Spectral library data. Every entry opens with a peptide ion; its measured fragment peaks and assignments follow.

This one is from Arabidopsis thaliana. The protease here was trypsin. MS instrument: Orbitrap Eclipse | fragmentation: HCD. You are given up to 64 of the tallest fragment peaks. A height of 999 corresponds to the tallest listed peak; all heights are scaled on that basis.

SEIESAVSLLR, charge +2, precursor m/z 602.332
86.096	736	imm(L/I)
102.055	167	imm(E)
129.102	59	?
143.117	53	?
147.112	106	?
155.118	64	?
171.076	62	?
171.112	87	?
173.128	327	?
175.118	96	y1
183.112	295	?
189.086	283	a2
197.128	55	?
199.071	120	b2-H2O
199.180	144	?
201.123	371	?
215.139	220	?
217.081	689	b2
227.175	128	?
243.134	225	?
248.160	260	?
284.160	62	?
300.155	166	?
312.155	614	b3-H2O
314.165	43	?
330.165	752	b3
347.229	179	?
398.231	58	?
399.227	102	?
413.238	74	?
415.255	87	?
425.238	92	?
443.249	214	?
458.260	52	?
476.271	204	?
482.260	51	?
485.287	83	y9-H2O(2+)
488.316	175	y4
500.271	63	?
512.310	71	?
513.304	43	?
587.385	221	y5
589.351	69	?
590.356	82	?
646.375	833	?
647.378	999	?
658.424	177	y6
734.393	44	?
745.453	572	y7
759.459	363	?
760.461	704	?
776.401	62	?
856.489	103	y8-H2O
872.542	152	?
873.544	394	?
874.504	666	y8
976.518	76	?
987.576	241	y9
1001.578	87	?
1002.584	334	?
1071.614	54	?
1088.618	46	?
1089.618	440	?
1099.605	46	y10-NH3
Confidence: confident, 99%

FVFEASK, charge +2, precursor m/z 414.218
84.080	49	imm(K-NH3)
86.096	93	?
87.055	58	?
101.107	13	imm(K)
110.071	14	?
120.081	999	imm(F)
129.065	35	?
129.102	93	y1-H2O
130.086	43	y1-NH3
131.081	21	int(AS-CO)
136.076	30	?
147.112	116	y1
157.061	82	?
157.134	12	?
159.076	16	int(AS)
175.119	15	?
181.630	21	?
183.723	10	?
185.128	18	?
186.089	18	?
198.124	11	?
216.135	42	y2-H2O
219.149	485	a2
225.099	13	?
227.174	13	?
234.145	144	y2
247.144	70	b2
249.123	62	int(FE-CO)
255.109	65	?
260.197	61	?
270.108	10	?
277.118	114	int(FE)
287.171	25	y3-H2O
298.212	22	?
299.172	51	?
305.182	230	y3
319.201	20	?
348.155	51	int(FEA)
351.165	21	?
368.193	87	?
373.281	42	?
376.189	17	int(VFE)
412.255	16	?
416.214	38	y4-H2O
417.172	12	?
434.225	83	y4
435.183	21	?
448.231	13	?
481.276	26	?
486.367	33	?
557.404	24	?
561.322	14	?
563.281	24	y5-H2O
581.293	344	y5
644.366	13	?
671.444	26	?
674.397	15	?
680.361	66	y6
740.469	37	?
761.427	11	?
Confidence: confident, 99%